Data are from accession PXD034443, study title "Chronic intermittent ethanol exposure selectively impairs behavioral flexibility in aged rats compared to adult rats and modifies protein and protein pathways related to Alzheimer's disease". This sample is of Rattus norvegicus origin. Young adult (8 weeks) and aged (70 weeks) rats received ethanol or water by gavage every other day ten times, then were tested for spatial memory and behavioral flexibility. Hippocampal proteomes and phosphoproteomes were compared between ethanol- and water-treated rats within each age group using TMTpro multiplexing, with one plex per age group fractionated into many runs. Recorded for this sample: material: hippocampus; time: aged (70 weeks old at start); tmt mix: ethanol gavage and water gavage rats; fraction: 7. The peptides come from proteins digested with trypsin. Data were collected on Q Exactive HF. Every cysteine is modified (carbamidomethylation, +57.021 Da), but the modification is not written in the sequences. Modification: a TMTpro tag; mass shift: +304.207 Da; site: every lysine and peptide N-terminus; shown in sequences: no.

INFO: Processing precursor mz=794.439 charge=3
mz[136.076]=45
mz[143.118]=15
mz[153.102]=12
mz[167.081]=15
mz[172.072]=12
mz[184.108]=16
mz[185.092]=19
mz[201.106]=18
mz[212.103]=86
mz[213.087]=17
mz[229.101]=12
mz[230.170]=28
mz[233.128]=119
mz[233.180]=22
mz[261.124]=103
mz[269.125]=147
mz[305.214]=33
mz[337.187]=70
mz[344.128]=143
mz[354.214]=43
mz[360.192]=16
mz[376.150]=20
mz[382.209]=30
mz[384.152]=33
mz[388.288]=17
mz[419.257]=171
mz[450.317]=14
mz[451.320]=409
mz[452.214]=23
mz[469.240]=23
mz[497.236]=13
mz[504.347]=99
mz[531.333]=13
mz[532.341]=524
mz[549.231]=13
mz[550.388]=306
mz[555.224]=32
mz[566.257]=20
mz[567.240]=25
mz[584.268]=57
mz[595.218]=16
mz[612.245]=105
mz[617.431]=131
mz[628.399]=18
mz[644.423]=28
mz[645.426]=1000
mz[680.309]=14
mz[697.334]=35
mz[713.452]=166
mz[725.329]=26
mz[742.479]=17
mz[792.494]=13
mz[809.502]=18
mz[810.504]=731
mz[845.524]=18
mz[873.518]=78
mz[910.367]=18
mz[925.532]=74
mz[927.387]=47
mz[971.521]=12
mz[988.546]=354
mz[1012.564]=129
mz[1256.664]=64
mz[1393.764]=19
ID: NLIPMDPNGLSDPYVK
Probability correct: 99%
Modifications: only the fixed ones
Elemental formula: C95[13C]14H175N21[15N]4O31S
Theoretical neutral mass: 2380.2958 Da
Intensity explained: 91%
Bonds covered: 13 of 15
Neutral mass: 2380.295 Da
Order not shown by the fragments: P7-G9
Peak annotations:
y1	451.32
y2	550.39
y3	713.45
y4	810.50
y5	925.53
y6	1012.56
y10	1393.76
b1	419.26
b2	532.34
b3	645.43
b4	742.48
b5	873.52
b6	988.55
b9	1256.66
y4-H2O	792.49
b3-NH3	628.40
b6-NH3	971.52
a2	504.35
a3	617.43
a5	845.52
NG internal	172.07
PN-CO internal	184.11
DP-CO internal	185.09
PM-CO internal	201.11
PN internal	212.10
DP internal	213.09
PM internal	229.10
PY-CO internal	233.13
PY internal	261.12
PNG internal	269.13
PMD internal	344.13
PYV internal	360.19
DPY internal	376.15
PNGL internal	382.21
DPNG internal	384.15
PNGLS internal	469.24
PMDPN internal	555.22
PNGLSD internal	584.27
PMDPNG internal	612.25
Imm-Y	136.08
tag ion	305.21